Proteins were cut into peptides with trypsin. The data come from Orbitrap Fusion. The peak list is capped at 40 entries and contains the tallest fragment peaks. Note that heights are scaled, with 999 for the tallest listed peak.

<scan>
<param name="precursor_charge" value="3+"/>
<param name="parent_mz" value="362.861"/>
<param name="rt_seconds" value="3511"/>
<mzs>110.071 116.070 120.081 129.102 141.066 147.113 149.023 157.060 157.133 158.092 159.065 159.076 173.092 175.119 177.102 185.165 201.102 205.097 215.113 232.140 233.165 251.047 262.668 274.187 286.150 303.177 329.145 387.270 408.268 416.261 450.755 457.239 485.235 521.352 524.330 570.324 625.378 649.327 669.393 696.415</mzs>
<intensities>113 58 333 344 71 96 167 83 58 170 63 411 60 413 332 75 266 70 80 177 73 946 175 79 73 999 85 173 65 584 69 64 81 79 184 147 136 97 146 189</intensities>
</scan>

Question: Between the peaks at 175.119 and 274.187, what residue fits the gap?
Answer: Between the peaks lies a gap of 99.068, matching valine (V), for which the residue mass is 99.068.

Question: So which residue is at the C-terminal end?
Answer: R, that is, arginine.

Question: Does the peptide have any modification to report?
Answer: No, there is none to report.

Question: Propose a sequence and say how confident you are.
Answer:
* DAGFATHLVR: firm, 99%

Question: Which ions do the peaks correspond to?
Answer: 110.071 immonium H, 120.081 immonium F, 158.092 y1-NH3, 159.076 a2, 175.119 y1, 262.668 y4²⁺, 274.187 y2, 387.270 y3, 450.755 y8²⁺, 524.330 y4, 625.378 y5, 696.415 y6
Probable second peptide in the scan: IKGVGDVLAGR, 3+, precursor 362.22. Ions: 232.140 y2, 303.177 y3, 416.261 y4, 570.324 b6, 669.393 b7